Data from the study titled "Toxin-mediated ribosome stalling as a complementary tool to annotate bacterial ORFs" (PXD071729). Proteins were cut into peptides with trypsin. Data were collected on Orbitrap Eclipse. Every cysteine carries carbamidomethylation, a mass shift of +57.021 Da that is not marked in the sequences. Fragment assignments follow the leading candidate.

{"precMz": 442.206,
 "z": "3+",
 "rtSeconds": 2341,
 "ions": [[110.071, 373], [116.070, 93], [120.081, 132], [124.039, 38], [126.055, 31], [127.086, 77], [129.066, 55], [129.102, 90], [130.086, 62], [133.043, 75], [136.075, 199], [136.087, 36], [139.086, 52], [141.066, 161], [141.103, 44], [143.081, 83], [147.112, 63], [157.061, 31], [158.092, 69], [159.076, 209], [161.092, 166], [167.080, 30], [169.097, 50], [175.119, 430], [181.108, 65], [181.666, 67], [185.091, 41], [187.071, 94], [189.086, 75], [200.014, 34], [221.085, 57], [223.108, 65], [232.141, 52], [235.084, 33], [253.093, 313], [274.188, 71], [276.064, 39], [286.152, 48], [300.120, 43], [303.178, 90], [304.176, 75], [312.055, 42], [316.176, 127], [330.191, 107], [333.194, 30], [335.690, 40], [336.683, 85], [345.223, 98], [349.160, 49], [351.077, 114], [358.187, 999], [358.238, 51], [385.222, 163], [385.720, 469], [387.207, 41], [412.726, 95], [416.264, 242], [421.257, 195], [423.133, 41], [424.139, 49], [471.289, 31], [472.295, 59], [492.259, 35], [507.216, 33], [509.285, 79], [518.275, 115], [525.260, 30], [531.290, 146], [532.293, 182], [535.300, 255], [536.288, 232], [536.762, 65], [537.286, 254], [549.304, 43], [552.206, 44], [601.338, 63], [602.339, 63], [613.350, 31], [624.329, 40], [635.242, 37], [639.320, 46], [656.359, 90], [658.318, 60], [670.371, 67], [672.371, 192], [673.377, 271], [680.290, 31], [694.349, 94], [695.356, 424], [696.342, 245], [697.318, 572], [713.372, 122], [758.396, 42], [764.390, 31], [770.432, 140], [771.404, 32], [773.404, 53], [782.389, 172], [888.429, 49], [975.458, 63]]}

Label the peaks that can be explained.
y1 = 175.119, y2 = 232.141, y3 = 345.223, y4 = 535.300, y5^2 = 336.683, y6 = 773.404, y6^2 = 387.207, y7 = 888.429, y8 = 975.458, y9^2 = 536.762, b2 = 253.093, b5 = 552.206, y1-NH3 = 158.092, y4-NH3 = 518.275, b2-H2O = 235.084, b6-H2O = 635.242, int(DPS) = 300.120, imm H = 110.071

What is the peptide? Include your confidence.
HDPSDTHW[Trp->Kynurenin]LGR
Match confidence: 90%

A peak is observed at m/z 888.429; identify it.
mz=888.429; ion=y7; description=the last 7 residues (DTHWLGR), charge 1+

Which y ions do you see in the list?
y1, y2, y3, y4, y5, y6, y7, y8 and y9.